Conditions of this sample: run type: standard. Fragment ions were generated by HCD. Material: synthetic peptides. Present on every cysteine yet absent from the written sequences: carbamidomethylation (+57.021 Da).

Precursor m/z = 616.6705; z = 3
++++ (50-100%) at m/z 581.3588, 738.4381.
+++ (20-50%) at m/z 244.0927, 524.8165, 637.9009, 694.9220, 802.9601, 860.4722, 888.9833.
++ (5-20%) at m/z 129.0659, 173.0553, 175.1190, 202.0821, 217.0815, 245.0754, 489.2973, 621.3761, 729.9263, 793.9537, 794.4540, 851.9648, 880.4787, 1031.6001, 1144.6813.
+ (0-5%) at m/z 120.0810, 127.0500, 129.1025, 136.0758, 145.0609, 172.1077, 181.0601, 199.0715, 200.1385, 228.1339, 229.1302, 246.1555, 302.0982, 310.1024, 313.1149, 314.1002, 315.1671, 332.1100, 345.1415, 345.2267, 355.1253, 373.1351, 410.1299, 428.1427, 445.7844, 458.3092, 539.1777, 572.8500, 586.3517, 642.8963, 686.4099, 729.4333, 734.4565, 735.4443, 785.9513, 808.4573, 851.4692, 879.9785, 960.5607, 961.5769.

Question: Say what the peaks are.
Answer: 175.1190 is y1, 246.1555 is y2, 345.2267 is y3, 458.3092 is y4, 621.3761 is y5, 734.4565 is y6, 445.7844 is y7^2+, 489.2973 is y8^2+, 524.8165 is y9^2+, 581.3588 is y10^2+, 637.9009 is y11^2+, 694.9220 is y12^2+, 738.4381 is y13^2+, 802.9601 is y14^2+, 860.4722 is y15^2+, 888.9833 is y16^2+, 129.0659 is b2, 244.0927 is b3, 373.1351 is b4, 229.1302 is y2-NH3, 960.5607 is y8-NH3, 1031.6001 is y9-NH3, 1144.6813 is y10-NH3, 572.8500 is y10-NH3^2+, 686.4099 is y12-NH3^2+, 729.4333 is y13-H2O^2+, 729.9263 is y13-NH3^2+, 793.9537 is y14-H2O^2+, 794.4540 is y14-NH3^2+, 851.4692 is y15-H2O^2+, 851.9648 is y15-NH3^2+, 879.9785 is y16-H2O^2+, 880.4787 is y16-NH3^2+, 355.1253 is b4-H2O, 345.1415 is a4, 145.0609 is int. GD-CO, 173.0553 is int. GD, 199.0715 is int. ES-H2O, 200.1385 is int. NI-CO, 202.0821 is int. SN, 217.0815 is int. ES, 228.1339 is int. NI, 245.0754 is int. DE, 302.0982 is int. GDE, 314.1002 is int. DES-H2O, 315.1671 is int. SNI, 332.1100 is int. DES, 136.0758 is Imm-Y

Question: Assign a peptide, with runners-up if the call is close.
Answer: AGDESNIIASRLYLVAR
Reliability: very high

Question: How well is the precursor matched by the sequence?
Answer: Against the calculated m/z of 616.6706, the error is -0.2 ppm.

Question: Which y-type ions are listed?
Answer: y1, y2, y3, y4, y5, y6, y7, y8, y9, y10, y11, y12, y13, y14, y15 and y16.